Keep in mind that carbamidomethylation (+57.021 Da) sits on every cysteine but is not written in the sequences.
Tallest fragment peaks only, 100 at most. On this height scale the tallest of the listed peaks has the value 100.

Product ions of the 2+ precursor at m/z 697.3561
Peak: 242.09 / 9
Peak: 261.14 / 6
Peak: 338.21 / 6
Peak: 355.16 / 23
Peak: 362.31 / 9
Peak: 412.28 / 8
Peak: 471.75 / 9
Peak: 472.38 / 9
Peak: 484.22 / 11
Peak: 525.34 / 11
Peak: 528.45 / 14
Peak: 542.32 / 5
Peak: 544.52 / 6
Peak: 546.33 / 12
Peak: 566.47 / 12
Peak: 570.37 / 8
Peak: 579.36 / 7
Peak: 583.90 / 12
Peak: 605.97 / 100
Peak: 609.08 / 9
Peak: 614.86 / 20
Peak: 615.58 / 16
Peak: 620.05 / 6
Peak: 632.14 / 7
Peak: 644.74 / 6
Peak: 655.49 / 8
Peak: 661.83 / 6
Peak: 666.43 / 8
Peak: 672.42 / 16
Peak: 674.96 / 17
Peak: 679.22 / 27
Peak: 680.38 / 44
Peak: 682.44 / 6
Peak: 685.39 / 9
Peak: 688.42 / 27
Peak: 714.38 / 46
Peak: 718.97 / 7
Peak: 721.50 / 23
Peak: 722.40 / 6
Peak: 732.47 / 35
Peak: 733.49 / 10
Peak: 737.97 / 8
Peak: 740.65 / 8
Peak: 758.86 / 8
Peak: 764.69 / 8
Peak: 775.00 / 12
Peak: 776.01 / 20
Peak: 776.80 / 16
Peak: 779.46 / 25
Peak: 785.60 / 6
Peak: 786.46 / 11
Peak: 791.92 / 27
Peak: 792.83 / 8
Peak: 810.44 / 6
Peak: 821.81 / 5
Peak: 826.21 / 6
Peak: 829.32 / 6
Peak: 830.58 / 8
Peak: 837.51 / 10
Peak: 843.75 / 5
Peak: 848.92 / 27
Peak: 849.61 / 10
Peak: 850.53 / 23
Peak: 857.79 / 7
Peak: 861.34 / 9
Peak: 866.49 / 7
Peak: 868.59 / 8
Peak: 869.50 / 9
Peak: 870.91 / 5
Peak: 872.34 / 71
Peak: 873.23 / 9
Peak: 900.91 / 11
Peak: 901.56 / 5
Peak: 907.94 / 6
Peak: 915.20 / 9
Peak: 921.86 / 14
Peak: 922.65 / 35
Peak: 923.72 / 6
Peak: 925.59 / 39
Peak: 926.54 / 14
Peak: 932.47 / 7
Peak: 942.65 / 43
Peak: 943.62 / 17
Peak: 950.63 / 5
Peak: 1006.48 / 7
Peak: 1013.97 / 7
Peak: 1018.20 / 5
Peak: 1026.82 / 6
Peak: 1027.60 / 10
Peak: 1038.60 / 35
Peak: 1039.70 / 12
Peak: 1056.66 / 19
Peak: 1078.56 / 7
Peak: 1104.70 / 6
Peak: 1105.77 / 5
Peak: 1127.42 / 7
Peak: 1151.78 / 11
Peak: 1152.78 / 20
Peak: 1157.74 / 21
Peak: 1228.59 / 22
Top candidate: MLADLAVNDLTAF
Estimated confidence: almost certain
PTMs: none
Theoretical neutral mass: 1392.6959 Da
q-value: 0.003
From protein: Large ribosomal subunit protein bL20 (rplT, P55873)
Protein positions: 94-106
Protein's organism: Bacillus subtilis
Measured neutral mass: 1392.698 Da
Peptide ends: one end was not made by the enzyme
Fragment assignments: 338.21 = y(3); 544.52 = b(5); 566.47 = y(5); 615.58 = b(6); 680.38 = y(6); 688.42 = p-H2O 2+; 714.38 = b(7); 779.46 = y(7); 810.44 = b(8)-H2O; 850.53 = y(8); 925.59 = b(9)-H2O; 1038.60 = b(10)-H2O; 1039.70 = b(10)-H2O iso1; 1056.66 = b(10); 1078.56 = y(10); 1157.74 = b(11); 1228.59 = b(12)

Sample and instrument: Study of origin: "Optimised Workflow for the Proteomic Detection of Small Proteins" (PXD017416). The sample material stems from Bacillus subtilis subsp. subtilis str. 168. Experimental condition: strain: 168 trp+; material: cells; extract: trypsin digest; method: LTQ Orbitrap Elite, CID. The enzyme used for digestion was trypsin. Fragmentation type: CID. The fragment scans are low resolution (about ±0.5 m/z).